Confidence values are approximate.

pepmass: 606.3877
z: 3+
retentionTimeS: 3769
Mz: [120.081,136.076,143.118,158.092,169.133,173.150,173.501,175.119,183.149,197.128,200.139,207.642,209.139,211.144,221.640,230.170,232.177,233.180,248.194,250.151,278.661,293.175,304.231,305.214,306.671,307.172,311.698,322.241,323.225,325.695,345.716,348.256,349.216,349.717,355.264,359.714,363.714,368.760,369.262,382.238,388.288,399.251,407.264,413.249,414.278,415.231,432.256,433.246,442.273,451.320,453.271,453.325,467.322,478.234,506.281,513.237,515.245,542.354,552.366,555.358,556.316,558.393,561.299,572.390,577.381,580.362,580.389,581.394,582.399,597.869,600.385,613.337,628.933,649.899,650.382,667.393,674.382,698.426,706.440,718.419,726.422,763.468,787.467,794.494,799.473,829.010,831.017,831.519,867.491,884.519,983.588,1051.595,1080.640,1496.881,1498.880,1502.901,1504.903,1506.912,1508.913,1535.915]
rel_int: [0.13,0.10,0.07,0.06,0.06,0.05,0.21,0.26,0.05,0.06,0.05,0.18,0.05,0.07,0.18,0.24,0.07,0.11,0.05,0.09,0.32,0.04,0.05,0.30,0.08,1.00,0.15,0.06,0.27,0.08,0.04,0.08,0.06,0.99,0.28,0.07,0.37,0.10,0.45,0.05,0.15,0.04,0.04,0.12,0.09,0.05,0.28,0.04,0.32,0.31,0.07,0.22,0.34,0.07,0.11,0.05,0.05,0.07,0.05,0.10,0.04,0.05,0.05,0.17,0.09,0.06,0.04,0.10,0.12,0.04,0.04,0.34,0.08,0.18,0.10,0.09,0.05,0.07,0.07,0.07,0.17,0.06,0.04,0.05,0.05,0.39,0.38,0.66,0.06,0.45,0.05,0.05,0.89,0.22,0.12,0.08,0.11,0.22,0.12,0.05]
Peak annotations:
175.119 → y1+ +R
432.256 → y4+ +SGI
561.299 → y5+ +E
674.382 → y6+ +I
787.467 → y7+ +L
884.519 → y8+ +P
983.588 → y9+ +V
1080.640 → y10+ +P
369.262 → b1++ +[TMTpro]-K[TMTpro]
467.322 → b3++ +PV
572.390 → b5++ +PL
628.933 → b6++ +I
158.092 → y1-NH3+
415.231 → y4-NH3+
867.491 → y8-NH3+
600.385 → precursor-H2O+++
407.264 → int. PVPL
453.271 → int. PLIE
305.214 → whole tag
Possible sequences:
1. [TMTpro]-K[TMTpro]PVPLIESGIR (confidence 0.99)
Elemental formula: C71[13C]14H147N17[15N]4O21
Theoretical neutral mass: 1816.1431 Da
Share of listed intensity explained: 24%
Backbone bonds with an ion: 8 of 10
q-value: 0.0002
Neutral mass: 1816.141 Da
Residues whose order the peaks leave open: S8-I10

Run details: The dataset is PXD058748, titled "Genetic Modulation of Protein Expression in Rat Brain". The analysed material came from Rattus norvegicus. The sample: material: whole brain. The digestion used trypsin. The peptide ions were fragmented by HCD; the mass spectrometer was Orbitrap Fusion.